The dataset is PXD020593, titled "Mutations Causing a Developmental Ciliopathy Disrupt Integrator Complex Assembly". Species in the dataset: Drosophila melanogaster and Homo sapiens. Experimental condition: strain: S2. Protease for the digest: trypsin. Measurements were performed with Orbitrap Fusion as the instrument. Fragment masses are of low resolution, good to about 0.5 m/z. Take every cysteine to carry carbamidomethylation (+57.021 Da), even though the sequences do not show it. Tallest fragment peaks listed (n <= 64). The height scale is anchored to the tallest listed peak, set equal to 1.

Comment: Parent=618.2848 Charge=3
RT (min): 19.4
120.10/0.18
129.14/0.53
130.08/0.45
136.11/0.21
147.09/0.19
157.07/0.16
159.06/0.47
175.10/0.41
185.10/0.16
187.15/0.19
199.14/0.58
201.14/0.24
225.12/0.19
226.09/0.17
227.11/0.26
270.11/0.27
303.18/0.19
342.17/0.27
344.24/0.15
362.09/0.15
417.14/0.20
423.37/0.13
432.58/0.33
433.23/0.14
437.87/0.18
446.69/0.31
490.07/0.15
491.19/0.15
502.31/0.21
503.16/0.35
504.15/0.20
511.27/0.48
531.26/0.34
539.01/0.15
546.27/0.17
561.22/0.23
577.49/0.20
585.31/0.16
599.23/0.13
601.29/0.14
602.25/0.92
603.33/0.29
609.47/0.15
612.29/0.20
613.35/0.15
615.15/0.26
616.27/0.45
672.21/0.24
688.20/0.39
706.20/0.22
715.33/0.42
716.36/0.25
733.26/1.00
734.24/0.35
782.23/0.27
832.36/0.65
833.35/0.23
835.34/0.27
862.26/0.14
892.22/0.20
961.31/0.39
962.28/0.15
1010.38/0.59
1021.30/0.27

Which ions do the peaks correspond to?
ion	m/z
y1+ +R	175.10
y3+ +LE	417.14
y4+ +N	531.26
y5+ +A	602.25
y6+ +M	733.26
y7+ +V	832.36
y8+ +E	961.31
b2+ +SH	225.12
b3+ +H	362.09
b5++ +EN	303.18
b6+ +T	706.20
b7+ +W	892.22
b7++	446.69
b8+ +E	1021.30
b8++	511.27
b9++ +V	561.22
y1-H2O+	157.07
y6-H2O+	715.33
b6-H2O+	688.20
b8-H2O++	502.31
p-H2O+++	612.29
Imm-W	159.06
y5+ iso1	603.33
y6-H2O+ iso1	716.36
y6+ iso1	734.24
y7+ iso1	833.35
y8+ iso1	962.28

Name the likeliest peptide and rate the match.
* SHHENTWEVMANLER [very strong, 99%]

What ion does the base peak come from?
The ion at m/z 733.26 is y6+, corresponding to the last 6 residues (MANLER), charge 1+.

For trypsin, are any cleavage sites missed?
Zero.